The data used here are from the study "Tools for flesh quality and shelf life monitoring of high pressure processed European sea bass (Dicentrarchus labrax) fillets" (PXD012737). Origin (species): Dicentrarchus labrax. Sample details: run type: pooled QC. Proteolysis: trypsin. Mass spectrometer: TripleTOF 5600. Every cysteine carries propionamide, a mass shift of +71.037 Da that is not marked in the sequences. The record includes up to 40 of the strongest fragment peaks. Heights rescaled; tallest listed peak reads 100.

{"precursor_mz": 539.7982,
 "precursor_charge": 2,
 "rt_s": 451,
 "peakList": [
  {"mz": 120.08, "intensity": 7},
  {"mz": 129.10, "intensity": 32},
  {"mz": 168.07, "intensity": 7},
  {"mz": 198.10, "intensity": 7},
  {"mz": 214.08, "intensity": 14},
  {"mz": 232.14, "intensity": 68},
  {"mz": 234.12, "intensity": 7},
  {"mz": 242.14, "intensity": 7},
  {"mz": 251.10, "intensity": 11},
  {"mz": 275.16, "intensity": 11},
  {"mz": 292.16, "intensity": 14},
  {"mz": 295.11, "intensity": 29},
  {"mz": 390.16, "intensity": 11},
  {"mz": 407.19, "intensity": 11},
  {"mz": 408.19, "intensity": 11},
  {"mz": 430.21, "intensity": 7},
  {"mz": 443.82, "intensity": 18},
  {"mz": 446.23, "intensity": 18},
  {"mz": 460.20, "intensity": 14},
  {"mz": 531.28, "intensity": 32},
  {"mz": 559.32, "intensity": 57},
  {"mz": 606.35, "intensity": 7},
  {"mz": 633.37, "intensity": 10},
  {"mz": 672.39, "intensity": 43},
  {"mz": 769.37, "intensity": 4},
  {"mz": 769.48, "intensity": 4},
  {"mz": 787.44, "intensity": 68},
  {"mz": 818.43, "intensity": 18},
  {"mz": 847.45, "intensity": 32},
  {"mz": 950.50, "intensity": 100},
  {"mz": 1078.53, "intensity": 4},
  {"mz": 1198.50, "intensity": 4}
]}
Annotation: 232.14: y2+ +GR | 559.32: y5+ +IVD | 787.44: y7+ +DL | 950.50: y8+ +Y | 407.19: b3+ +KYD | 633.37: b5+ +LI | 847.45: b7+ +VD | 390.16: b3-NH3+ | 531.28: p-NH3++
Peptide: KYDLIVDGR - almost certain, 99%
Modified residues: none
Elemental formula: C48H79N13O15
Matched intensity: 57%
Backbone bonds with an ion: 6 of 8
Protein's organism: Dicentrarchus labrax
Neutral mass: 1077.582 Da
Order not shown by the fragments: V6-D7, G8-R9